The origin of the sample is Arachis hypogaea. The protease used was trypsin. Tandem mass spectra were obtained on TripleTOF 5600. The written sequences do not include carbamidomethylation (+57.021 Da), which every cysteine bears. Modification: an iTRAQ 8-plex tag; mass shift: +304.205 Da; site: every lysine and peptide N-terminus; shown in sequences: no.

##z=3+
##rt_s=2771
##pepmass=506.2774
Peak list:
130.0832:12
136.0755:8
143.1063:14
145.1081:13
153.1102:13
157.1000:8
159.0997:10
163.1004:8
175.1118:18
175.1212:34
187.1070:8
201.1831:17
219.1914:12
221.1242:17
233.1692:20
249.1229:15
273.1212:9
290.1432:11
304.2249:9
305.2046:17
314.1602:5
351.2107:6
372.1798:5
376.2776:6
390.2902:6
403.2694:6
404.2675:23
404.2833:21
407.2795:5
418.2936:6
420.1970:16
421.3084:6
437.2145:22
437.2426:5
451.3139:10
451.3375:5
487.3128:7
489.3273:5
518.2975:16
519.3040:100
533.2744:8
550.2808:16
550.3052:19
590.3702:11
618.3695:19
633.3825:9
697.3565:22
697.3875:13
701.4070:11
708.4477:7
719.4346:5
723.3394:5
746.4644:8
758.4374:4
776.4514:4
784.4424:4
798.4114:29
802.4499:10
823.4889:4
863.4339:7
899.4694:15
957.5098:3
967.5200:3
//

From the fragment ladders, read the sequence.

The neutral mass calculated from the precursor m/z 506.2774 and charge 3+ is 1515.810 Da.

Starting from water plus a proton (19.018), the y series reads from the C-terminus:
y1 175.1212: +156.1034 = R
y2 290.1432: +115.0220 = D
y3 437.2145: +147.0713 = F
y4 550.3052: +113.0907 = L/I
y5 697.3565: +147.0513 = F
y6 798.4114: +101.0549 = T
y7 899.4694: +101.0580 = T
Step from the final y ion to the whole peptide (MH+): 617.35 = unidentified residues

The b-ion series, read from the N-terminus, with a start of 1.007 (one proton):
b1 404.2833: +403.2760 = V with the terminal +304.21
b2 519.3040: +115.0207 = D
b3 618.3695: +99.0655 = V
b4 719.4346: +101.0651 = T

Matched to VDVTTFLFDR, 1515.824 Da calc. These steps cannot tell L from I.

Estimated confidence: confident, 99%
Peak labels: 175.1212 y1, 290.1432 y2, 437.2145 y3, 550.3052 y4, 697.3565 y5, 798.4114 y6, 899.4694 y7, 404.2833 b1, 519.3040 b2, 618.3695 b3, 719.4346 b4, 967.5200 b6, 273.1212 y2-NH3, 420.1970 y3-NH3, 533.2744 y4-NH3, 701.4070 b4-H2O, 802.4499 b5-H2O, 376.2776 a1, 590.3702 a3, 221.1242 internal-TF-CO, 249.1229 internal-TF